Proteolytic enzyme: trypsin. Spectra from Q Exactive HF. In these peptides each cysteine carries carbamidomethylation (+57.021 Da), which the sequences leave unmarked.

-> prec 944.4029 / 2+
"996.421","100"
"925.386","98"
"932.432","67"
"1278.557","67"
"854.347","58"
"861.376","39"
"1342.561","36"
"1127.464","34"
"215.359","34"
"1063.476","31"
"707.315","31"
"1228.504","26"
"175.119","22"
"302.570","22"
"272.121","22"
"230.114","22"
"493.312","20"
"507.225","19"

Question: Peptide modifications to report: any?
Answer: Yes. On the peptide: oxidation on M11 and oxidation on M14.

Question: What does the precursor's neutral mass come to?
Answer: The neutral mass is 1886.791 Da, from (m/z − 1.00728) × 2.

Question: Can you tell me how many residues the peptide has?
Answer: It has 17 residues.

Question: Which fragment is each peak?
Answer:
- y1, 175.119
- y6, 707.315
- y7, 854.347
- y8, 925.386
- y9, 996.421
- y10, 1127.464
- y11, 1228.504
- y12, 1342.561
- y12-64, 1278.557
- b3-18, 272.121
- TQ internal, 230.114

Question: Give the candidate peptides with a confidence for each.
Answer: STTQQNTMAAM[+15.9949]AEM[+15.9949]GQR
Posterior probability: 0.99
Next best: none found

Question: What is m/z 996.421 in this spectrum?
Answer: m/z 996.421 is identified as y9, representing the last 9 residues (AAMAEMGQR), charge 1+.

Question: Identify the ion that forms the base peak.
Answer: At m/z 996.421: y9, corresponding to the last 9 residues (AAMAEMGQR), charge 1+.

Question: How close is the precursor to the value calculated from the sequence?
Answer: The error is -0.4 ppm, given a calculated m/z of 944.4033.

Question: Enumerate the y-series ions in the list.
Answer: y1, y6, y7, y8, y9, y10, y11 and y12.